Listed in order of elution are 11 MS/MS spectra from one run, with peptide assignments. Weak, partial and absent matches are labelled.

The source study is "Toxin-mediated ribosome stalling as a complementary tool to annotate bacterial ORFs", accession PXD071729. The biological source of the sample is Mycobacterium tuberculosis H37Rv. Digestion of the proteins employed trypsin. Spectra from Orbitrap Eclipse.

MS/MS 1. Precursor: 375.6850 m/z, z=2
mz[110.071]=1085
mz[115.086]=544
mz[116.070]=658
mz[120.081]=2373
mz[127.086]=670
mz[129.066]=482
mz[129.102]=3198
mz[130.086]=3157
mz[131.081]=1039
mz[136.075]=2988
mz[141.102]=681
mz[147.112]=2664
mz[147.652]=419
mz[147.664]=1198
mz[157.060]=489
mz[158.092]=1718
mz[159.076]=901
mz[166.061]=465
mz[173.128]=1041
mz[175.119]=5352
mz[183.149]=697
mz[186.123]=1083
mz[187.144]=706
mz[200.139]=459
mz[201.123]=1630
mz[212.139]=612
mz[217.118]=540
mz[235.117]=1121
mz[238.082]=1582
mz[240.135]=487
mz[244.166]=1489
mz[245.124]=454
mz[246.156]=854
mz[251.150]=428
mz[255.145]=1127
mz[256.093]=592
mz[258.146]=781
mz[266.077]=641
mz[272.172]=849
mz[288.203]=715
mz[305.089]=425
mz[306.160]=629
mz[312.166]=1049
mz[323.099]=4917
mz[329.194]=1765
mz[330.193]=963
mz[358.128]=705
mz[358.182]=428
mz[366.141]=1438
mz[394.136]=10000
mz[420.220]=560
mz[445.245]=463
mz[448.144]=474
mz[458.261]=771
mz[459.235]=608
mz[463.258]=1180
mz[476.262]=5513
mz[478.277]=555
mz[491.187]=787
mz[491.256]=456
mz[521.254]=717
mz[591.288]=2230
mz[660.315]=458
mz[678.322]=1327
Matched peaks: y1 +R at 175.119, y2 +P at 272.172, y3 +G at 329.194, y4 +F at 476.262, y5 +D at 591.288, y6 +S at 678.322, b2 +AS at 159.076, y1-NH3 at 158.092, y2-NH3 at 255.145, y3-NH3 at 312.166, y4-NH3 at 459.235, y6-H2O at 660.315, b3-H2O at 256.093, a2 at 131.081, immonium F at 120.081
Candidates, best first:
1. ASDFGPR as its M+1 isotope, probability 0.99
Modifications: none | Bond coverage: 6 of 6 | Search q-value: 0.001 | Neutral mass: 749.355 Da (M+1 peak)

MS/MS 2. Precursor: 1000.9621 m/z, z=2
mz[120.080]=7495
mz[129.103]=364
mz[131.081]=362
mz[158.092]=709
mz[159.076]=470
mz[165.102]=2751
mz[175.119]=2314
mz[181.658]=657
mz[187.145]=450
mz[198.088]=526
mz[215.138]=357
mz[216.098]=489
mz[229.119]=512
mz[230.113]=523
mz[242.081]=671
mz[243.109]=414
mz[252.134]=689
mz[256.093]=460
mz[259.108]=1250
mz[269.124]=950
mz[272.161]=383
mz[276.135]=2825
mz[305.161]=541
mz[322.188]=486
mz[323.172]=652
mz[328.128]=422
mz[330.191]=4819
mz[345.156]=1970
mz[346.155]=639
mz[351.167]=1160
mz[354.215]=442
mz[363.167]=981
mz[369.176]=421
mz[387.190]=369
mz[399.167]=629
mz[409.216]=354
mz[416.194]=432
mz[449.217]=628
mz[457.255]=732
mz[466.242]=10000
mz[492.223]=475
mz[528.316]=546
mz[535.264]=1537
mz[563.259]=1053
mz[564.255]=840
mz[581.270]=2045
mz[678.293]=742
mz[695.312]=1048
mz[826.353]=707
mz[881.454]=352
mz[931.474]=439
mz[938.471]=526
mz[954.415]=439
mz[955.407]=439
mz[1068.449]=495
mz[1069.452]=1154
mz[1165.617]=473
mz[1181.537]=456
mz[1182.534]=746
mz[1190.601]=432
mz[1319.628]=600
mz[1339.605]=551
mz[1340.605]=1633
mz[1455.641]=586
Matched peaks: y1 +R at 175.119, y2 +F at 322.188, y3 +S at 409.216, y4 +G at 466.242, y5 +N(deam) at 581.270, y6 +N at 695.312, y7 +M at 826.353, y8 +Q at 954.415, y9 +N at 1068.449, y10 +L at 1181.537, y12 +GT at 1339.605, b2 +FQ at 276.135, b3 +S at 363.167, y1-NH3 at 158.092, y2-NH3 at 305.161, y4-NH3 at 449.217, y5-H2O at 563.259, b2-NH3 at 259.108, b3-H2O at 345.156, b4-H2O at 416.194, int. SA-CO at 131.081, int. SA at 159.076, int. TL-CO at 187.145, int. QS-H2O at 198.088, int. TL at 215.138, int. QS at 216.098, int. LD at 229.119, int. NQ at 243.109, int. SAL at 272.161, int. SALD at 387.190, immonium F at 120.080
Candidates, best first:
1. FQSALDGTLNQMNN(deam)GSFR, probability 0.99
Modifications: deamidation on N14 | Bond coverage: 13 of 17 | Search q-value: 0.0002 | Neutral mass: 1999.910 Da

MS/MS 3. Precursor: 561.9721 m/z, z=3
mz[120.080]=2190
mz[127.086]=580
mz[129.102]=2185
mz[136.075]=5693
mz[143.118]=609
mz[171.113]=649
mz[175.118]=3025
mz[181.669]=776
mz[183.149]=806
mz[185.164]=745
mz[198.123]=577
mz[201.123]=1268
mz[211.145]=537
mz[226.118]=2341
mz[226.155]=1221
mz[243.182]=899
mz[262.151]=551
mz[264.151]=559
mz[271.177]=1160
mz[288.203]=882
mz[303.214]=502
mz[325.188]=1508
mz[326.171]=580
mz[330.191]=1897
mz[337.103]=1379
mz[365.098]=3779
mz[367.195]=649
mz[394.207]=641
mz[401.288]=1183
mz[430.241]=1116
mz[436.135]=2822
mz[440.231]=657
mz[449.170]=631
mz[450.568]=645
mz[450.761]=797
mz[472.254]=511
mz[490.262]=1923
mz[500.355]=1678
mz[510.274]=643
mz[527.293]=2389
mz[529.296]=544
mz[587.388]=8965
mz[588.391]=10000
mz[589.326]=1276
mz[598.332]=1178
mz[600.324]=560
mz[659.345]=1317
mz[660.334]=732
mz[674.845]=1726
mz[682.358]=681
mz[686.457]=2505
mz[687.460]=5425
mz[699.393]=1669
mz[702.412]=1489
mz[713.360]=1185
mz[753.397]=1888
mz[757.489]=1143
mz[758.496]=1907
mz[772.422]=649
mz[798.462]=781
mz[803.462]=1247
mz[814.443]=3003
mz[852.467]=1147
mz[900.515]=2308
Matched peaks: y1 +R at 175.118, y4 +PTG at 430.241, y5 +P at 527.293, y5++ at 264.151, y6 +A at 598.332, y7 +D at 713.360, b2 +LP at 211.145, b6 at 659.345, b7 +I at 772.422, y5-NH3 at 510.274, a2 at 183.149, immonium Y at 136.075
Candidates, best first:
1. LPVYDAIVVDAPPTGR as its M+1 isotope, probability 0.85
Modifications: none | Bond coverage: 8 of 15 | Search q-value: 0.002 | Neutral mass: 1682.894 Da (M+1 peak)

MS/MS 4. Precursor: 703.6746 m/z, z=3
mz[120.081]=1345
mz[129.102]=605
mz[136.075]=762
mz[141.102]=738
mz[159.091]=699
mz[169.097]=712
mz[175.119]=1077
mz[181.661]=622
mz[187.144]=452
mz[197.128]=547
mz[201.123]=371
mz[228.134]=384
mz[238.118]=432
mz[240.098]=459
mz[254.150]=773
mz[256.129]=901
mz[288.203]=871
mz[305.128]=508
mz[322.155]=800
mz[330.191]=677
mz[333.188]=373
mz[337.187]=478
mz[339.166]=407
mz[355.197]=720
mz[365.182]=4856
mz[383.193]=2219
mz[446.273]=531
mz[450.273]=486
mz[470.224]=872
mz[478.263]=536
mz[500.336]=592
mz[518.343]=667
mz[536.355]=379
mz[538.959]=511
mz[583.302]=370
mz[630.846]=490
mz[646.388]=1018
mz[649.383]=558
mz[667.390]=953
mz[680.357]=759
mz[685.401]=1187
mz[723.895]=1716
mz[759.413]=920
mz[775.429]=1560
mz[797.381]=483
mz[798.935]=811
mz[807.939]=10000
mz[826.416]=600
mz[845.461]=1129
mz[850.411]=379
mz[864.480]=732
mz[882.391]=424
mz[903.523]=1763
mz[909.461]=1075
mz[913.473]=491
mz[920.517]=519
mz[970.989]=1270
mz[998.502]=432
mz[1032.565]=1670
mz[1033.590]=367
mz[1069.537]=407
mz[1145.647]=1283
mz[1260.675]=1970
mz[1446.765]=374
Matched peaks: y1 +R at 175.119, y9 at 909.461, y9-CH4SO at 845.461, a2 at 322.155, immonium Y at 136.075, immonium W at 159.091
Candidates, best first:
1. WYAGEIDLHNPPAPM(ox)APGR as its M+1 isotope, probability 0.30
2. KGVSDVVC(cam)DRGAGSADVGGFR, probability 0.10
The evidence is split between these peptides.
Neutral mass: 2108.002 Da (M+1 peak)

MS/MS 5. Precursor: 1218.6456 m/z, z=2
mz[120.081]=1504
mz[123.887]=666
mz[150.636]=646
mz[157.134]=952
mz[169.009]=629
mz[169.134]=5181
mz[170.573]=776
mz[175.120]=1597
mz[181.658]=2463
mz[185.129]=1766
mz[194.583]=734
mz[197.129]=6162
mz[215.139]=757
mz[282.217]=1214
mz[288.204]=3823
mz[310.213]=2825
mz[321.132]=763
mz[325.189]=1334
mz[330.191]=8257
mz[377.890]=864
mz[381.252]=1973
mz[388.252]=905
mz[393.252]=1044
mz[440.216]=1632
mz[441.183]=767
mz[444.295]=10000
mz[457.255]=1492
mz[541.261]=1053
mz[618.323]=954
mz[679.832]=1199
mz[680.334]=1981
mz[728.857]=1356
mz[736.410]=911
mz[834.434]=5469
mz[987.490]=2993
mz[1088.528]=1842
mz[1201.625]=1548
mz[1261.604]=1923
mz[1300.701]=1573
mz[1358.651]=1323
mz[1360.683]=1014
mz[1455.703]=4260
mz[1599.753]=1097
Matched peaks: y1 +R at 175.120, y4 +GLV at 444.295, y8 at 834.434, y12 at 1261.604, y13 +P at 1358.651, y13++ at 679.832, y14 +P at 1455.703, y16 +GS at 1599.753, b2 +AL at 185.129, a2 at 157.134, int. LPV at 310.213, y13++ isotope at 680.334
Candidates, best first:
1. ALLPVITGAGSPPPQSDSSTDGLVR as its M+1 isotope, probability 0.90
Modifications: none | Bond coverage: 8 of 24 | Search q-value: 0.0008 | Neutral mass: 2435.277 Da (M+1 peak)

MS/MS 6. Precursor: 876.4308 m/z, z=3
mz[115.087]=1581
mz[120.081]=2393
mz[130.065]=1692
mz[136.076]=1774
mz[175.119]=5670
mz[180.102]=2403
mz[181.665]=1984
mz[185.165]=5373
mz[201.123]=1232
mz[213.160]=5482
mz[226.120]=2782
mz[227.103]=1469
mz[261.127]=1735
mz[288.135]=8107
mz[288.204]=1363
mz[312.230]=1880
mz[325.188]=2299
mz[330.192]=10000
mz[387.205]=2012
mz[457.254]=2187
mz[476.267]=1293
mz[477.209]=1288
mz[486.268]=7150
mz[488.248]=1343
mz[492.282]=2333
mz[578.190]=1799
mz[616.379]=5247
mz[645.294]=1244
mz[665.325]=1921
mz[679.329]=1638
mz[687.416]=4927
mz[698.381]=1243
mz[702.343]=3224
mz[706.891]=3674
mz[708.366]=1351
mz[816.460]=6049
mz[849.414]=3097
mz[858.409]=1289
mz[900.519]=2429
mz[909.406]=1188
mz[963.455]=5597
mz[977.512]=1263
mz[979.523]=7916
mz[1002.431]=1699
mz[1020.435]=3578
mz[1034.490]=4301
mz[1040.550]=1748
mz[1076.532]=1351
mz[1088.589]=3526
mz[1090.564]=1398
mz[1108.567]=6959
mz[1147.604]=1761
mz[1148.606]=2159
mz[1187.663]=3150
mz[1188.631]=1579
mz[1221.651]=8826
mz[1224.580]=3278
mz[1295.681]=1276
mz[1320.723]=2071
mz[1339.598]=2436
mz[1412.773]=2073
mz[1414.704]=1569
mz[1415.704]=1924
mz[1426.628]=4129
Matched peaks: y1 +R at 175.119, y2 +L at 288.204, y13 at 1414.704, y13 isotope at 1415.704
Candidates, best first:
1. SMASGLPGGGPEVAPELC(cam)DDAVAGVLR as its M+2 isotope, probability 0.50
Neutral mass: 2626.271 Da (M+2 peak)

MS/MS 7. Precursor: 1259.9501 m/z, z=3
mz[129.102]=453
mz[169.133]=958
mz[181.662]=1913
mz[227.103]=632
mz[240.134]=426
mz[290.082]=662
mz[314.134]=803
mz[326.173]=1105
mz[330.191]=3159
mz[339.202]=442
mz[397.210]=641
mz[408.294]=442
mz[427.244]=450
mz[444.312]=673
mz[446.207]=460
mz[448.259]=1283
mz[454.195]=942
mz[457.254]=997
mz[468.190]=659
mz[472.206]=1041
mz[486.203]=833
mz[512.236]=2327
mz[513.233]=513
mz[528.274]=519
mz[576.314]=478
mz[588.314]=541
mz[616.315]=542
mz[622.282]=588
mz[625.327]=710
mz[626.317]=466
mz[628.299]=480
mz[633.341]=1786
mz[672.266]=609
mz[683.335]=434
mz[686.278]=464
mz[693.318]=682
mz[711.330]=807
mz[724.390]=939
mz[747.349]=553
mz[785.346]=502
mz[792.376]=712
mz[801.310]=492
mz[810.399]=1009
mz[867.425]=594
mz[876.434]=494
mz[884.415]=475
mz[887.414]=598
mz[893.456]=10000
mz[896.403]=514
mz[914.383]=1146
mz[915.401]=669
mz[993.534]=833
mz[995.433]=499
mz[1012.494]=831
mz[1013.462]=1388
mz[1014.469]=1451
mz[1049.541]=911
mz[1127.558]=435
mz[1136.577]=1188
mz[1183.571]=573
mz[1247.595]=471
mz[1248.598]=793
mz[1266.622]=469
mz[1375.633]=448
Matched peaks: y4 at 448.259, y5 +Q at 576.314, y6 +G at 633.341, y8 +PY at 893.456, y10 +GV at 1049.541, y11 +S at 1136.577, y25++ at 1247.595, b2 +EC(cam) at 290.082, b4 +PV at 486.203, b6 +EA at 686.278, b7 +D at 801.310, b8 +L at 914.383, b9 +V at 1013.462, b11 +IG at 1183.571, y1-H2O at 129.102, y6-NH3 at 616.315, y8-NH3 at 876.434, y12-NH3 at 1248.598, b4-H2O at 468.190, int. PE at 227.103, int. PAA at 240.134, int. PES at 314.134, int. PVE at 326.173, int. PAAV at 339.202, int. PVEA at 397.210, int. PYGQ at 446.207, int. PESGT at 472.206, int. PVEAD at 512.236, b9 isotope at 1014.469
Candidates, best first:
1. EC(cam)PVEADLVIGVPESGTPAAVGYAQESGVPYGQGLMK as its M+2 isotope, probability 0.90
Modifications: carbamidomethylation on C2 | Bond coverage: 14 of 36 | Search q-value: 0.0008 | Neutral mass: 3776.828 Da (M+2 peak)

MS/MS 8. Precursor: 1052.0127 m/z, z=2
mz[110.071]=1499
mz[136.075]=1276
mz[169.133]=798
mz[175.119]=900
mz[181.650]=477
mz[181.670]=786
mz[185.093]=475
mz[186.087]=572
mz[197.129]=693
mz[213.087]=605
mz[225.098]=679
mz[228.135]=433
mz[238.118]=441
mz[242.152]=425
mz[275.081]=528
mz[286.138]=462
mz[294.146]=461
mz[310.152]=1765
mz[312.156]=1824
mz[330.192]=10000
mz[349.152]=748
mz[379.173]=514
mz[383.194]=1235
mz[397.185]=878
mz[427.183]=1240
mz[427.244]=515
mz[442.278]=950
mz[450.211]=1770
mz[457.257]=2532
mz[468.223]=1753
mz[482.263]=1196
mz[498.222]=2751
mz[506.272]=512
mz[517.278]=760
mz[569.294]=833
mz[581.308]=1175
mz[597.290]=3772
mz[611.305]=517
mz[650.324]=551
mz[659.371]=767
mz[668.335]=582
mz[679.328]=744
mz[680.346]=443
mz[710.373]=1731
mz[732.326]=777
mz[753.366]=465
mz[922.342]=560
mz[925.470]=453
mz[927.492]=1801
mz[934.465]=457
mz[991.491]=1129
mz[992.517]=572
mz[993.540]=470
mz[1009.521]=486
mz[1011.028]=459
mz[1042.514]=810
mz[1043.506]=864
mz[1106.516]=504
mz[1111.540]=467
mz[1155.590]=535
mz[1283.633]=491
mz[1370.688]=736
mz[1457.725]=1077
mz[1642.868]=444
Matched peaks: y1 +R at 175.119, y4 +LM(ox)A at 506.272, y8 at 934.465, y9 +G at 991.491, y10 +D at 1106.516, b3 +TAH at 310.152, b4 +S at 397.185, b5 +A at 468.223, b6 +I at 581.308, b7 +S at 668.335, b11 at 1111.540, y4-CH4SO at 442.278, y9-CH4SO at 927.492, y13-CH4SO at 1370.688, y14-CH4SO at 1457.725, b4-H2O at 379.173, b5-H2O at 450.211, b7-H2O at 650.324, prec-H2O++ at 1042.514, int. LDG at 286.138, immonium H at 110.071
Candidates, best first:
1. TAHSAISSQLDGIEADLM(ox)AR as its M+1 isotope, probability 0.99
Modifications: oxidation on M18 | Bond coverage: 10 of 19 | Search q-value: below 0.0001 | Neutral mass: 2102.011 Da (M+1 peak)

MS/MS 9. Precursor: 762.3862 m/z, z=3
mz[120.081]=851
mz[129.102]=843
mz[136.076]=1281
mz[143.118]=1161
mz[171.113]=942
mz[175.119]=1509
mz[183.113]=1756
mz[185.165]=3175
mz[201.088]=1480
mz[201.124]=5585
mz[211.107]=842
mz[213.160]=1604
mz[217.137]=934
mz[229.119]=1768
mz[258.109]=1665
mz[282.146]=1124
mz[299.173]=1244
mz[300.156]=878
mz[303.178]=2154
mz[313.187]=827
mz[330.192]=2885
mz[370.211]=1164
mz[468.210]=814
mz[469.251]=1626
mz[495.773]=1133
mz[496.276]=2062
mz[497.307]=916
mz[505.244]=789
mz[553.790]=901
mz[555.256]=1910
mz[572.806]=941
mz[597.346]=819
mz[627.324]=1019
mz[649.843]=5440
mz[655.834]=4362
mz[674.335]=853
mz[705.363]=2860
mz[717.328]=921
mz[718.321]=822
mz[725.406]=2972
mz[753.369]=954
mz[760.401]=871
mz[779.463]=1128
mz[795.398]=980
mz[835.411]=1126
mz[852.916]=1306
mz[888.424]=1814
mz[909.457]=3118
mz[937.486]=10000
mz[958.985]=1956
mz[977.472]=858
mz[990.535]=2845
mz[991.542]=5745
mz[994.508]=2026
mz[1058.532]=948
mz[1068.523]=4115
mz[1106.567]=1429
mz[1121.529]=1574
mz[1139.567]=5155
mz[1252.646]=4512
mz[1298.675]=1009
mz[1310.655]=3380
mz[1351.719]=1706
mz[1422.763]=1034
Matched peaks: y1 +R at 175.119, y5 at 597.346, y5++ at 299.173, y6 +Q at 725.406, y8 +PD at 937.486, y8++ at 469.251, y9 +M at 1068.523, y10 +A at 1139.567, y11 +L at 1252.646, y12 +V at 1351.719, y13 +A at 1422.763, b2 +EV at 229.119, b3 +A at 300.156, b2-H2O at 211.107, b3-H2O at 282.146, b5-H2O at 468.210, a2 at 201.124, int. AEG at 258.109, int. AAAV at 313.187, immonium Y at 136.076
Candidates, best first:
1. EVAEGYAAAAVLAMPDQHLATR as its M+1 isotope, probability 0.99
Modifications: none | Bond coverage: 11 of 21 | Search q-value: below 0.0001 | Neutral mass: 2284.137 Da (M+1 peak)

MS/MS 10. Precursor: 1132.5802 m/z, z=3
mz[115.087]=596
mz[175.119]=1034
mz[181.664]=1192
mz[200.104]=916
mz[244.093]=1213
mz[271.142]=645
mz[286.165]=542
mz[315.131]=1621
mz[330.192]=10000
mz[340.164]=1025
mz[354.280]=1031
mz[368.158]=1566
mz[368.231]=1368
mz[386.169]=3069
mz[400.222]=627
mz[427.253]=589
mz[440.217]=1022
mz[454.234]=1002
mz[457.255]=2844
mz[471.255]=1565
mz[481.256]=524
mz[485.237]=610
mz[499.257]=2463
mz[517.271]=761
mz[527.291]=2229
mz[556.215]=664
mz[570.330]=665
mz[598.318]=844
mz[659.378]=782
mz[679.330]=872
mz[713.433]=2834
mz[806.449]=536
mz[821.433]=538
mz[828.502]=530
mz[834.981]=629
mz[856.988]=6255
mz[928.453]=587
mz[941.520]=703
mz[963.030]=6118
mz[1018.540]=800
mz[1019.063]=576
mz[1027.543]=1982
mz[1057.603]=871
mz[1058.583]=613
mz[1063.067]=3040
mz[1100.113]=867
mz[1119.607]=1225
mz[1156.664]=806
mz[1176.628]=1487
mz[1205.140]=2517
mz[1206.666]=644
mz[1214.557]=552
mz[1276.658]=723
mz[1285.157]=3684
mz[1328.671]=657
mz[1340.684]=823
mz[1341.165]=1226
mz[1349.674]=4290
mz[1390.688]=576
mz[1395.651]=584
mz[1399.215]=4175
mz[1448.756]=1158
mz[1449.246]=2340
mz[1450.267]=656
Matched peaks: y1 +R at 175.119, y8 at 828.502, y11 +SAA at 1057.603, y12 +V at 1156.664, y14++ +RL at 713.433, y16++ +AD at 806.449, y17++ +T at 856.988, y19++ +PD at 963.030, y20++ +E at 1027.543, y21++ +A at 1063.067, y22++ +I at 1119.607, y23++ +N at 1176.628, y24++ +G at 1205.140, y25++ +C(cam) at 1285.157, y26++ +E at 1349.674, y27++ +V at 1399.215, y28++ +V at 1448.756, b3 +AAG at 200.104, b4 +A at 271.142, b5 +D at 386.169, b6 +I at 499.257, b7 +V at 598.318, y3-NH3 at 368.231, y12-NH3++ at 570.330, y20-H2O++ at 1018.540, y25-NH3++ at 1276.658, y26-H2O++ at 1340.684, y26-NH3++ at 1341.165, y27-NH3++ at 1390.688, b5-H2O at 368.158, a2 at 115.087, a6 at 471.255, int. GAD at 244.093, int. AGAD at 315.131, int. DIVV at 427.253, y28++ isotope at 1449.246
Candidates, best first:
1. AAGADIVVEC(cam)GNIAEPDTADRLVSAATATGLPLR as its M+1 isotope, probability 0.99
Modifications: carbamidomethylation on C10 | Bond coverage: 20 of 33 | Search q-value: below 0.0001 | Neutral mass: 3394.719 Da (M+1 peak)

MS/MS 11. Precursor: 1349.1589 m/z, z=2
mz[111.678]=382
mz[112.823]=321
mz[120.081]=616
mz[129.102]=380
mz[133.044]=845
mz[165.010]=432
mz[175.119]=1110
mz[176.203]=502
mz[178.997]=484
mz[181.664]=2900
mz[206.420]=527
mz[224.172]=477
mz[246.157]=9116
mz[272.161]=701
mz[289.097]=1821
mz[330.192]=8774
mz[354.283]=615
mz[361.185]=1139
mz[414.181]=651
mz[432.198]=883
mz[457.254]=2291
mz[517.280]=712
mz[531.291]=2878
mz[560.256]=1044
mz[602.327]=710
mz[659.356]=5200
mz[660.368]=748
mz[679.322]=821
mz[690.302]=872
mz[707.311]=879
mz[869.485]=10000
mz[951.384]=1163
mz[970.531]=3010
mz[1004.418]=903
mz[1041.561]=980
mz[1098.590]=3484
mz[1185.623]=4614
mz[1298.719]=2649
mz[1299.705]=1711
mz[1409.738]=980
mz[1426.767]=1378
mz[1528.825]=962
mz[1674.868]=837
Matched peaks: y1 +R at 175.119, y2 +A at 246.157, y3 +D at 361.185, y5 +GI at 531.291, y6 +A at 602.327, y7 +G at 659.356, y9 +PI at 869.485, y10 +T at 970.531, y11 +A at 1041.561, y12 +G at 1098.590, y13 +S at 1185.623, y14 +L at 1298.719, y15 +Q at 1426.767, y17 +FT at 1674.868, b3 +TGL at 272.161, b4 +C(cam) at 432.198, b5 +Q at 560.256, b6 +F at 707.311, b8 +ED at 951.384, y15-NH3 at 1409.738, b4-H2O at 414.181, b6-NH3 at 690.302, b9-H2O at 1004.418, a6 at 679.322, int. C(cam)Q at 289.097, immonium F at 120.081, immonium C(cam) at 133.044
Candidates, best first:
1. TGLC(cam)QFEDAFTQLSGATPIGAGIDAR as its M+1 isotope, probability 0.99
Modifications: carbamidomethylation on C4 | Bond coverage: 19 of 25 | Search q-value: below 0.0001 | Neutral mass: 2696.303 Da (M+1 peak)